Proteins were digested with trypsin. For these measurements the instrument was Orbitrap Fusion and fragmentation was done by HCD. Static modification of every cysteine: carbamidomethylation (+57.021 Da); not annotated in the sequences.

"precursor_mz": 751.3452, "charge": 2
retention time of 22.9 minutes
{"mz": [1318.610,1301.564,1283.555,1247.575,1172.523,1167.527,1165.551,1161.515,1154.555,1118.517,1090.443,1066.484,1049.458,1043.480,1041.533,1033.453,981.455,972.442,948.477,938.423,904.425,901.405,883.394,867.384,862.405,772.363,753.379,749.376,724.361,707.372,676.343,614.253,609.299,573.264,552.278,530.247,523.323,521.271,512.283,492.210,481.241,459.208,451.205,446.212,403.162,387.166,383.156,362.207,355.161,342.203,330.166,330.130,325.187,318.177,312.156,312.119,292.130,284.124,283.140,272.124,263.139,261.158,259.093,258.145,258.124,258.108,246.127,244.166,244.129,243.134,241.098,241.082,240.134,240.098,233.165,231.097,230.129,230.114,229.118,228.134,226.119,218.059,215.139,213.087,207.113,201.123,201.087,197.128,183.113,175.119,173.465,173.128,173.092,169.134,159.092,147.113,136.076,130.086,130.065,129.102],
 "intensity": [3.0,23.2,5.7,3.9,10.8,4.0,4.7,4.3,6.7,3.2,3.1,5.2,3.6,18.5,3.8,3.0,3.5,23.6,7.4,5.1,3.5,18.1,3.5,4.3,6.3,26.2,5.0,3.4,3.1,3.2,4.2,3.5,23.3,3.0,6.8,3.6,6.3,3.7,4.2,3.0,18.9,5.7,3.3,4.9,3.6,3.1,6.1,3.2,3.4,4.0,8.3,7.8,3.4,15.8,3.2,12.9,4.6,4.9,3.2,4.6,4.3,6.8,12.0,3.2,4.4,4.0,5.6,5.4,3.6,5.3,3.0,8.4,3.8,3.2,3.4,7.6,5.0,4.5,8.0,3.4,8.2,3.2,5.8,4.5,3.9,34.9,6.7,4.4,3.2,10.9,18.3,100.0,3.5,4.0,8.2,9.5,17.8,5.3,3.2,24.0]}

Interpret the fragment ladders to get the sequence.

Precursor neutral mass is 1500.676 Da (m/z 751.3452, charge state 2+).

With water plus a proton (19.018) as the starting point, the y ladder from the C-terminus reads:
y1 147.113: +128.095 = K
y2 261.158: +114.045 = N
y3 318.177: +57.019 = G
y4 481.241: +163.064 = Y
y5 552.278: +71.037 = A
y6 609.299: +57.021 = G
y7 772.363: +163.064 = Y
y8 901.405: +129.042 = E
y9 972.442: +71.037 = A
y10 1043.480: +71.038 = A
y11 1172.523: +129.043 = E
y12 1301.564: +129.041 = E
From the final y ion to the full peptide (MH+): 200.12 = a mass that would fit L/I + S, or T + V

Here is the b series, read from the N-terminus and starting from a proton (1.007):
b2 201.123: +200.116 = a mass that would fit L/I + S, or T + V
b3 330.166: +129.043 = E
b4 459.208: +129.042 = E
b5 530.247: +71.039 = A

So far the sequence reads [200.116 Da]EEAAEYGAYGNK, with masses in place of the unread parts.

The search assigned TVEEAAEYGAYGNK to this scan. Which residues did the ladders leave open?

Gap 200.116 -> TV (200.116)
Whole peptide: calculated 1500.673 Da, measured 1500.676.

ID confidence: 0.99
Marked peaks: y1-H2O at 129.102; y1-NH3 at 130.086; imm(Y) at 136.076; y1 at 147.113; int. EA-CO at 173.092; a2 at 173.128; b2-H2O at 183.113; int. EA at 201.087; b2 at 201.123; int. VE at 229.118; int. EE-CO at 231.097; int. EE-H2O at 241.082; y2-NH3 at 244.129; int. EE at 259.093; y2 at 261.158; int. EAA at 272.124; int. YGA at 292.130; int. EEA-H2O at 312.119; b3-H2O at 312.156; y3 at 318.177; int. EEA at 330.130; b3 at 330.166; y8++ at 451.205; b4 at 459.208; y4 at 481.241; b5 at 530.247; y5 at 552.278; y6 at 609.299; y7 at 772.363; y8-H2O at 883.394; y8 at 901.405; y9 at 972.442; y10 at 1043.480; y11 at 1172.523; y12-H2O at 1283.555; y12 at 1301.564